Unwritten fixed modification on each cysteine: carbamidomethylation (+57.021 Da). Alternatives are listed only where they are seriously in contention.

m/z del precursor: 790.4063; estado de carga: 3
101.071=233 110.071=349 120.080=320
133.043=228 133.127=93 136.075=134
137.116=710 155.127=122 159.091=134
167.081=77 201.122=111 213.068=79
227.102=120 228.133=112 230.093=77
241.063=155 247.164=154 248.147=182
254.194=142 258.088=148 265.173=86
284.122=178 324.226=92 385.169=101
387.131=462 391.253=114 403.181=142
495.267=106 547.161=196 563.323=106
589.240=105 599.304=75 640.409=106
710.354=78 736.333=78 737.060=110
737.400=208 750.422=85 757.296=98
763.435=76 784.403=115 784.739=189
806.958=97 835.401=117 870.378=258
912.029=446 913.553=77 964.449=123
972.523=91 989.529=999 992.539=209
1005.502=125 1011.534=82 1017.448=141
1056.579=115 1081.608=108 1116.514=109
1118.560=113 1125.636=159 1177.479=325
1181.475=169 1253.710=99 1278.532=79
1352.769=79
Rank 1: CPECPLLFVQKPELM[+15.9949]QHVK, good, 90%
Modifications: oxidation on M15; Monoisotopic mass: 2368.1742 Da; Explained intensity: 26%; Bonds covered: 7 of 18; Observed mass: 2368.197 Da
Fragment assignments: imm Q at 101.07 | imm H at 110.07 | imm F at 120.08 | a1 at 133.04 | a2 at 230.09 | b2 at 258.09 | int(PLL) at 324.23 | b3 at 387.13 | b4 at 547.16 | int(PECPLL) at 710.35 | b6 at 757.30 | b7 at 870.38 | b8 at 1017.45 | b9 at 1116.51

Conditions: Taxon: Homo sapiens. Sample details: extract: whole proteome; method: triplex SILAC (light/medium/heavy), basic reversed-phase fractionation, Q Exactive; silac mix: light lenalidomide 1 uM, medium lenalidomide 10 uM, heavy DMSO; fraction: 18. Digestion of the proteins employed trypsin. Method used for fragmentation: HCD.